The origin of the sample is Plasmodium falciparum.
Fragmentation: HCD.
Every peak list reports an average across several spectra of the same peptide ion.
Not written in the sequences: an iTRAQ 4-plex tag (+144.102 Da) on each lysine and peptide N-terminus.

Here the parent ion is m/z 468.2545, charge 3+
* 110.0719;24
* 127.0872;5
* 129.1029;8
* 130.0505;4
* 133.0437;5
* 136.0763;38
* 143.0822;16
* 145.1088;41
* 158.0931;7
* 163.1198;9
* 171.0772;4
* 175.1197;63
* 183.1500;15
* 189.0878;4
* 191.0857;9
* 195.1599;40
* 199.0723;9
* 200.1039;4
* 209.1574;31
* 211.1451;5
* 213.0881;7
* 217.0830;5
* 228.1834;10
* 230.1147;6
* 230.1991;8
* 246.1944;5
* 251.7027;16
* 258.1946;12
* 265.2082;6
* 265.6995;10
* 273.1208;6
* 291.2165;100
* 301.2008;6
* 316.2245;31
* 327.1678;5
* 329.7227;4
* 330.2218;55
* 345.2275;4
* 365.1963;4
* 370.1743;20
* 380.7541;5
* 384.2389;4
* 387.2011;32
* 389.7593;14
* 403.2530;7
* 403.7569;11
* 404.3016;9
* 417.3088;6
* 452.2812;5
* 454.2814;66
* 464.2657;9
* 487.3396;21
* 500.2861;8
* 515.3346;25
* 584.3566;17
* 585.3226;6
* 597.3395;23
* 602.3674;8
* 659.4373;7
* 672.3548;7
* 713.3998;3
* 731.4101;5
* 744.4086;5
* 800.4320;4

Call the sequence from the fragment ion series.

Precursor m/z 468.2545 at 3+ works out to 1401.742 Da neutral mass.

Reading the y ions from the C-terminus, with water plus a proton (19.018) as the start:
y1 291.2165: +272.1987 = K(+144.10)
y2 454.2814: +163.0649 = Y
y3 585.3226: +131.0412 = M
y4 672.3548: +87.0322 = S
Gap between the last y ion and the whole peptide (MH+): 730.39 = a gap of unknown composition

b ladder as read from the N-terminus, with a proton (1.007) as the base:
b1 258.1946: +257.1873 = L/I with the terminal +144.10
b2 345.2275: +87.0329 = S
b4 515.3346: +170.1071 = possibly A + V, or G + L/I
b5 602.3674: +87.0328 = S
b6 731.4101: +129.0427 = E

Together the steps give LS[gap 170.1071]SESMYK, with each open stretch written as its mass. Each L may be isoleucine.

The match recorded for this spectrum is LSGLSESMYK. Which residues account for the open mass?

- GL: calculated 170.106, observed 170.1071
Whole peptide: calculated 1401.742 Da, measured 1401.742.

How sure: near certain, 99%
Annotated peaks: 136.0763 imm Y | 145.1088 whole tag | 230.1991 a1 | 258.1946 b1 | 291.2165 y1 | 345.2275 b2 | 384.2389 b3-H2O | 454.2814 y2 | 487.3396 a4 | 515.3346 b4 | 584.3566 b5-H2O | 585.3226 y3 | 602.3674 b5 | 672.3548 y4 | 713.3998 b6-H2O | 731.4101 b6 | 800.4320 b7-H2O